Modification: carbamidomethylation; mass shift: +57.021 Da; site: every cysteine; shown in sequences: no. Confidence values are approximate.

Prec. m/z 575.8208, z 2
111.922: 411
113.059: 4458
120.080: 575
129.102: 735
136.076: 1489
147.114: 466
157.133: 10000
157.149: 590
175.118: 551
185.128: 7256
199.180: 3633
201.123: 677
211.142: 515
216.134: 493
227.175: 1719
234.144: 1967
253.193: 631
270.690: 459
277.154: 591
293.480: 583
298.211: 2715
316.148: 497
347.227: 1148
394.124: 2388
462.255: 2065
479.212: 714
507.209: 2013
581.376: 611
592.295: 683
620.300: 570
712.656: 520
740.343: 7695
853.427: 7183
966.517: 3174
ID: ALIIYDDLSK (almost certain)
Formula: C53H87N11O17 | Share of listed intensity explained: 83% | Bonds covered: 7 of 9 | Species: Homo sapiens | Peptide ends: one end was not made by the enzyme | Order taken from the database: A1-L2, Y5-D6
Ions assigned: a2 = 157.13; y6 = 740.34; b2 = 185.13; y7 = 853.43; int. LI-CO = 199.18; y8 = 966.52; b3 = 298.21; int. YDD = 394.12; y4 = 462.26; int. IYDD = 507.21; y2 = 234.14; int. LI = 227.18; imm(Y) = 136.08; y3 = 347.23; y1-H2O = 129.10; int. LS = 201.12; int. IY = 277.15; int. DLS = 316.15; y2-H2O = 216.13; y1 = 147.11

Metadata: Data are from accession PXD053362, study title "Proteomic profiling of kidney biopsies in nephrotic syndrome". The sample was prepared from Homo sapiens. Digestion enzyme: trypsin. Mass spectrometer: Orbitrap Exploris 480. Fragmentation method: HCD.